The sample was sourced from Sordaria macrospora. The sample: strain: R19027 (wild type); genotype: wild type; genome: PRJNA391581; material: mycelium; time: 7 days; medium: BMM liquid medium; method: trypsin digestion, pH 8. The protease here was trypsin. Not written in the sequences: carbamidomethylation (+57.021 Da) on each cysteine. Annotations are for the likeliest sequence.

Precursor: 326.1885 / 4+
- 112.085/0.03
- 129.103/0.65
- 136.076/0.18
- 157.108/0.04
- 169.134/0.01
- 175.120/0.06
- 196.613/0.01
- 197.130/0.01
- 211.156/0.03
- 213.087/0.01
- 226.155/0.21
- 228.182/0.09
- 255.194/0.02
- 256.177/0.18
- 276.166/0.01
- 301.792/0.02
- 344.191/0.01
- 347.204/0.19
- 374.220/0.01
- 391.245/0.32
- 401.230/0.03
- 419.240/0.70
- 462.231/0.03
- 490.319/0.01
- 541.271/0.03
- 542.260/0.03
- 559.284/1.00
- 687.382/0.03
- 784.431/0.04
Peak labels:
m/z 175.120: y1
m/z 276.166: y2
m/z 347.204: y3
m/z 462.231: y4
m/z 559.284: y5
m/z 687.382: y6
m/z 344.191: y6++
m/z 784.431: y7
m/z 256.177: b2
m/z 419.240: b3
m/z 157.108: y1-H2O
m/z 541.271: y5-H2O
m/z 542.260: y5-NH3
m/z 401.230: b3-H2O
m/z 228.182: a2
m/z 391.245: a3
m/z 169.134: internal VP-CO
m/z 197.130: internal VP
m/z 213.087: internal PD
m/z 226.155: internal PK
m/z 112.085: imm(R-NH3)
m/z 136.076: imm(Y)
Likeliest peptide: RVYVPKPDATR
ID confidence: firm, 99%
Calculated mass: 1300.7252 Da
Matched intensity: 81%
Backbone bonds with an ion: 9 of 10
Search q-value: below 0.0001
Protein: Imidazole glycerol phosphate synthase hisHF (SMACR_06935, A0A8S8ZRT9)
Neutral mass: 1300.725 Da